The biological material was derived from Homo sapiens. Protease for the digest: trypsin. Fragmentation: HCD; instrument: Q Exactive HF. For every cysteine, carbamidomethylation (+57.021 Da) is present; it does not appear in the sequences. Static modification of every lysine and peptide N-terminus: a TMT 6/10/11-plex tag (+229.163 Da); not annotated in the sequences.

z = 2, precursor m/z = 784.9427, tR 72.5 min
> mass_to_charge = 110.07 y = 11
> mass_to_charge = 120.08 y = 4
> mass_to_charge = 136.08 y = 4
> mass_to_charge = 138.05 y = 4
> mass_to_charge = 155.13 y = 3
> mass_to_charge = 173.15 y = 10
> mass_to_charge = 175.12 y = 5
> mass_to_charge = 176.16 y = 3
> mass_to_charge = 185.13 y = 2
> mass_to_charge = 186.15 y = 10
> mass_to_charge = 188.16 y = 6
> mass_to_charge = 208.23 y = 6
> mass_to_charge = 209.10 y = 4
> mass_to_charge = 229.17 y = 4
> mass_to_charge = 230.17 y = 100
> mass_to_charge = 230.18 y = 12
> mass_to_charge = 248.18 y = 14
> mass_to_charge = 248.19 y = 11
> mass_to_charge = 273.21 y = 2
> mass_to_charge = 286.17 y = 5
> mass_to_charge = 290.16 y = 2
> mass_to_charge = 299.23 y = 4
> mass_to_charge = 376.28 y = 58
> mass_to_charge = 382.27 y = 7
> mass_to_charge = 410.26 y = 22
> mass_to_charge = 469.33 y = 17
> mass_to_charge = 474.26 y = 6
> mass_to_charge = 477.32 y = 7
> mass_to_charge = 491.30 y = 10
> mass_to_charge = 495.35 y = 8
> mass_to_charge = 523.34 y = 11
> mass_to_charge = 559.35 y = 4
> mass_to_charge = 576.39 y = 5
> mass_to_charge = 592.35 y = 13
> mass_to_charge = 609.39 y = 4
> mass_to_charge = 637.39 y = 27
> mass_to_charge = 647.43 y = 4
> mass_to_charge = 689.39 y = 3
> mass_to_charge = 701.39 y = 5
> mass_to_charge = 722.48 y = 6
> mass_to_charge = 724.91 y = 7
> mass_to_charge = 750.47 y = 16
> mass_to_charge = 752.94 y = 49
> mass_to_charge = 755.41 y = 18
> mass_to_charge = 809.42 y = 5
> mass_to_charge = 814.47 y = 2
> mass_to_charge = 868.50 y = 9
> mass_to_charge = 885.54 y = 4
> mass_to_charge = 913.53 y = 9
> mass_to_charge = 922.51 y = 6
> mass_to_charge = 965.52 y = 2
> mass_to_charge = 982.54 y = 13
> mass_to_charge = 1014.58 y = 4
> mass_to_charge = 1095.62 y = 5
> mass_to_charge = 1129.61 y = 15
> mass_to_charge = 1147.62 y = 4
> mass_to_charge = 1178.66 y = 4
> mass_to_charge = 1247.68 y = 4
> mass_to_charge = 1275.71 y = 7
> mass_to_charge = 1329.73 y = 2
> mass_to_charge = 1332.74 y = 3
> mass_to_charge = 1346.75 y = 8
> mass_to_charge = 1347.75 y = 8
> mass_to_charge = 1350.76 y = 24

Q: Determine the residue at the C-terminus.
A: K, lysine.

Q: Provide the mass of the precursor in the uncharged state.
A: Mass (neutral) 1567.871 Da, computed as (m/z − 1.00728) × 2.

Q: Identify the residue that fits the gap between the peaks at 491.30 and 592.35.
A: The step is 101.05; threonine (T) has residue mass 101.05 and matches it.

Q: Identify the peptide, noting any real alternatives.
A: PM[Oxidation]INLYTDK, 95%

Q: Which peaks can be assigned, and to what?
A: 376.28 [y1 +K], 491.30 [y2 +D], 592.35 [y3 +T], 755.41 [y4 +Y], 868.50 [y5 +L], 982.54 [y6 +N], 1095.62 [y7 +I], 474.26 [b2 +PM[Oxidation]], 701.39 [b4 +IN], 814.47 [b5 +L], 965.52 [y6-NH3], 1178.66 [y8-CH4SO], 410.26 [b2-CH4SO], 523.34 [b3-CH4SO], 637.39 [b4-CH4SO], 750.47 [b5-CH4SO], 913.53 [b6-CH4SO], 1014.58 [b7-CH4SO], 1129.61 [b8-CH4SO], 299.23 [a1], 559.35 [a3], 752.94 [prec-CH4SO 2+], 136.08 [Imm-Y], 230.17 [cleaved tag]